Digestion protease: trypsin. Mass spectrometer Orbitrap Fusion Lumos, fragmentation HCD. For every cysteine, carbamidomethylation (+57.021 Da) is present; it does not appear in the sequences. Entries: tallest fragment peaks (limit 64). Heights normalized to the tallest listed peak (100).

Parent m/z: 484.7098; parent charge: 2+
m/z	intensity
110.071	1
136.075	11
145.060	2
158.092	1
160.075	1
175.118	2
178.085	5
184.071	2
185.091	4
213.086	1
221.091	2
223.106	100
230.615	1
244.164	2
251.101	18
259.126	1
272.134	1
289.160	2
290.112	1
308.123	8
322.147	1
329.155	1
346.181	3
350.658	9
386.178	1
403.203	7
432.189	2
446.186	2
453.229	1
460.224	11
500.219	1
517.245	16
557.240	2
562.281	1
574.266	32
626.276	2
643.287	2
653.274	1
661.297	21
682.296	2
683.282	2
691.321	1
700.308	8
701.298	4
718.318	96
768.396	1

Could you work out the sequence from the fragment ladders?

Given a precursor m/z of 484.7098 and a charge of 2+, the neutral mass equals 967.405 Da.

y ladder from the C-terminus, baseline water + proton = 19.018:
y1 175.118: +156.100 = R
y 289.160: +114.042 = possibly N, or G + G
y 346.181: +57.021 = G
y 403.203: +57.022 = G
y 460.224: +57.021 = G
y 517.245: +57.021 = G
y 574.266: +57.021 = G
y 661.297: +87.031 = S
y 718.318: +57.021 = G
From the final y ion to the full peptide (MH+): 250.09 = a gap, perhaps S + Y

Reading from the N-terminal end, the b series starts at a proton (1.007):
b2 251.101: +250.094 = a gap, perhaps S + Y
b3 308.123: +57.022 = G

The steps fix (250.094 Da)GSGGGGG(114.042 Da)R, where a mass stands for residues that they leave open.

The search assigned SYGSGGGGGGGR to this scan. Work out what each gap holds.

250.094 = SY (calculated 250.095)
114.042 = GG (calculated 114.043)
The peptide's calculated mass is 967.411 Da.

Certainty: very high, 99%
Matched peaks: y1 (175.118) | y3 (289.160) | y4 (346.181) | y5 (403.203) | y6 (460.224) | y6²⁺ (230.615) | y7 (517.245) | y7²⁺ (259.126) | y8 (574.266) | y9 (661.297) | y10 (718.318) | b2 (251.101) | b3 (308.123) | y1-NH3 (158.092) | y3-NH3 (272.134) | y4-NH3 (329.155) | y5-NH3 (386.178) | y7-NH3 (500.219) | y8-NH3 (557.240) | y9-H2O (643.287) | y9-H2O²⁺ (322.147) | y10-H2O (700.308) | y10-NH3 (701.298) | y10-H2O²⁺ (350.658) | y11-H2O²⁺ (432.189) | b3-H2O (290.112) | a2 (223.106) | internal GS (145.060) | internal YG (221.091) | immonium Y (136.075)